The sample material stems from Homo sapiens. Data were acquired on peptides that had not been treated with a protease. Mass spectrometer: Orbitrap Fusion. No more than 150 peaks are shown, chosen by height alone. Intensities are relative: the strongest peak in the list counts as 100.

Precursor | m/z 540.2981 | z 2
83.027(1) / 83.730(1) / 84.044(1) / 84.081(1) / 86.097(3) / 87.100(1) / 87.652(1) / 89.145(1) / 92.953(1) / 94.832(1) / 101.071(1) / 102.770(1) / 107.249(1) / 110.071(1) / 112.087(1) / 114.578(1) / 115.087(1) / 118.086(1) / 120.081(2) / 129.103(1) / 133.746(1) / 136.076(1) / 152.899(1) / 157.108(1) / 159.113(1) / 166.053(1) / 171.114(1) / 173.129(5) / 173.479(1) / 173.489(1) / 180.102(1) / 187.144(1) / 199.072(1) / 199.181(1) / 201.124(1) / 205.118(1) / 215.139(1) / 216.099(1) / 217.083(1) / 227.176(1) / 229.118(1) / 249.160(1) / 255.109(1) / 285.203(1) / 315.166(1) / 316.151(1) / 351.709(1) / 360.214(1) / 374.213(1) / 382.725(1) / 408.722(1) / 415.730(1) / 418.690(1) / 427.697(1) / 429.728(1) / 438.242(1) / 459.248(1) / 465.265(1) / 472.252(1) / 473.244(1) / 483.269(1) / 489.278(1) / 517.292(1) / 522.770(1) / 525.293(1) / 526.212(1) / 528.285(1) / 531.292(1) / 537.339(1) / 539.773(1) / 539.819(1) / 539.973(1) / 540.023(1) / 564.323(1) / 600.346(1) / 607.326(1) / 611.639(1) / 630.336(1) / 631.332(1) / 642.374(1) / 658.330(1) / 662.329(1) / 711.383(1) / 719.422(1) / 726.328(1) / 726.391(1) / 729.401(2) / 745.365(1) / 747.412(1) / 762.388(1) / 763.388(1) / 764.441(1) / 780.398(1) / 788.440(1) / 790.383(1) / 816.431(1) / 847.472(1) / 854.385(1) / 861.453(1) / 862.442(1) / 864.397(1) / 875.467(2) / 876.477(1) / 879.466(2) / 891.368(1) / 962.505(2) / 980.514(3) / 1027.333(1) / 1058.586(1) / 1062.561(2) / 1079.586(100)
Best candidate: SLDRKFQSV (99%)
Modified residues: none; Precursor mass error: +4.2 ppm; Backbone bonds with an ion: 7 of 8; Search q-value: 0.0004; Species: Homo sapiens
Peak annotations: immonium Q-NH3 at 84.044 | immonium K-NH3 at 84.081 | immonium L/I at 86.097 | immonium L/I iso1 at 87.100 | immonium Q at 101.071 | immonium R-NH3 at 112.087 | y1 at 118.086 | immonium F at 120.081 | a2 at 173.129 | b2 at 201.124 | y2 at 205.118 | y3-H2O at 315.166 | b3 at 316.151 | b6++ at 374.213 | y6++ at 382.725 | b7-NH3++ at 429.728 | b7++ at 438.242 | b4 at 472.252 | b8-NH3++ at 473.244 | prec-H2O++ at 531.292 | b5 at 600.346 | a6 at 719.422 | b6-H2O at 729.401 | b6 at 747.412 | y6 at 764.441 | y7-H2O at 861.453 | y7-NH3 at 862.442 | b7 at 875.467 | b7 iso1 at 876.477 | y7 at 879.466 | b8 at 962.505 | prec at 1079.586